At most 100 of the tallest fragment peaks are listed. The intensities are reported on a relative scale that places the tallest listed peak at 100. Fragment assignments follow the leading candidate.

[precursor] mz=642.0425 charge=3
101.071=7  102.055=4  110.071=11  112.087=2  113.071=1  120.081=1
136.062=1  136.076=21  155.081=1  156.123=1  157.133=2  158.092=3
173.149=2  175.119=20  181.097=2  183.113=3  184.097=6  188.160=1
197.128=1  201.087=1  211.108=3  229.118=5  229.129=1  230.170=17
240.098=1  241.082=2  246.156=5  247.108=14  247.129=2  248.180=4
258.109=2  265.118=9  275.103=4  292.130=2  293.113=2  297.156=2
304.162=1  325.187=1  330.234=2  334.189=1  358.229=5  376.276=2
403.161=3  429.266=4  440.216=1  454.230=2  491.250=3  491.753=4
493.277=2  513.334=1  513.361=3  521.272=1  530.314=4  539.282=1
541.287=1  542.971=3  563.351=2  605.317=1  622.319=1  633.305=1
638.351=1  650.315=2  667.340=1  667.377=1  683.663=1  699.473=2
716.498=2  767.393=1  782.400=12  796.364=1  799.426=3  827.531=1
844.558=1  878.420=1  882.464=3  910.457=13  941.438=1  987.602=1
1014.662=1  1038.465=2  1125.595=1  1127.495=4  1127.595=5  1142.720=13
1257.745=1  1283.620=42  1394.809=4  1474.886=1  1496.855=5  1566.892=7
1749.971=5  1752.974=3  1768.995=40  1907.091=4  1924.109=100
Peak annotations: 175.119 -> y1 +R; 716.498 -> y4 +ALK[TMT6plex]; 844.558 -> y5 +Q; 1014.662 -> y7 +AV; 1142.720 -> y8 +Q; 1257.745 -> y9 +D; 1394.809 -> y10 +H; 1566.892 -> y12 +AT; 358.229 -> b1 +[TMT6plex]-Q; 429.266 -> b2 +A; 530.314 -> b3 +T; 667.377 -> b4 +H; 334.189 -> b4(2+); 782.400 -> b5 +D; 910.457 -> b6 +Q; 491.250 -> b7(2+) +A; 158.092 -> y1-NH3; 699.473 -> y4-NH3; 827.531 -> y5-NH3; 563.351 -> y8-NH3(2+); 325.187 -> b4-H2O(2+); 330.234 -> a1; 882.464 -> a6; 1924.109 -> precursor; 101.071 -> Q immonium; 110.071 -> H immonium; 112.087 -> R-NH3 immonium; 230.170 -> whole tag; 491.753 -> b7(2+) M+1
Putative peptide: [TMT6plex]-QATHDQAVQALK[TMT6plex]R
Assignment confidence: confident
Modified residues: a TMT 6/10/11-plex tag on the N-terminus and a TMT 6/10/11-plex tag on K12
Matched intensity: 49%
Cleavages seen: 10 of 12
Stretches of unproven order: A10-K12

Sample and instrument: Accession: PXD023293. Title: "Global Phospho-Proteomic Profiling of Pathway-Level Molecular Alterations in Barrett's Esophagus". Sample organism: Homo sapiens. Conditions of this sample: material: esophageal biopsy; multiplexed: Barrett's esophagus, paired adjacent normal and non-Barrett's control biopsies. Proteins were subjected to digestion with trypsin. Mass spectrometer: Q Exactive HF-X. Fragment peaks have been charge-reduced to 1+ wherever their charge could be determined.